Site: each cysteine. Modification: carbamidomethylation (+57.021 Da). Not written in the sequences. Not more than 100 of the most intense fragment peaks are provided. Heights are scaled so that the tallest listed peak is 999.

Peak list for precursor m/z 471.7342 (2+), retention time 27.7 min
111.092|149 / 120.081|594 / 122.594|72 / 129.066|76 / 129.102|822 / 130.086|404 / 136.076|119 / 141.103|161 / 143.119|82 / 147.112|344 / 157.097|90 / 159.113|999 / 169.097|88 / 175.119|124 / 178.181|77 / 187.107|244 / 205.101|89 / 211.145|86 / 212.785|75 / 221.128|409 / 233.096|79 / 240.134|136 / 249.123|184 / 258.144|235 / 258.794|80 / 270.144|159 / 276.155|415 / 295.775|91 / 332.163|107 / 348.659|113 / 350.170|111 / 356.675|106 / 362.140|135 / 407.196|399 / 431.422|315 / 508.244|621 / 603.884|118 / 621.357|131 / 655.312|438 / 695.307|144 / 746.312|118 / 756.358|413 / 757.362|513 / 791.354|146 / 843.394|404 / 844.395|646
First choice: VSTFTMEK [near certain, 99%]
Formula: C41H67N9O14S
Mass error: +1.1 ppm
Matched intensity: 66%
Cleavages seen: 7 of 7
Source protein: Pleckstrin homology domain-containing family A member 1 (PLEKHA1, Q9HB21)
Protein positions: 334-341
Species: Homo sapiens
Measured neutral mass: 941.454 Da
Order not fixed by the main ion series: none
Annotated peaks: 159.113 a2; 129.102 y1-H2O; 508.244 y4; 120.081 F immonium; 655.312 y5; 276.155 y2; 756.358 y6; 221.128 int(TF-CO); 843.394 y7; 130.086 y1-NH3; 407.196 y3; 147.112 y1; 187.107 b2; 258.144 y2-H2O; 249.123 int(TF); 270.144 b3-H2O; 362.140 int(TME); 350.170 int(TFT); 205.101 int(TM-CO); 169.097 b2-H2O; 233.096 int(TM)

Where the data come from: The sample analysed here came from Homo sapiens. The data were collected using HCD fragmentation.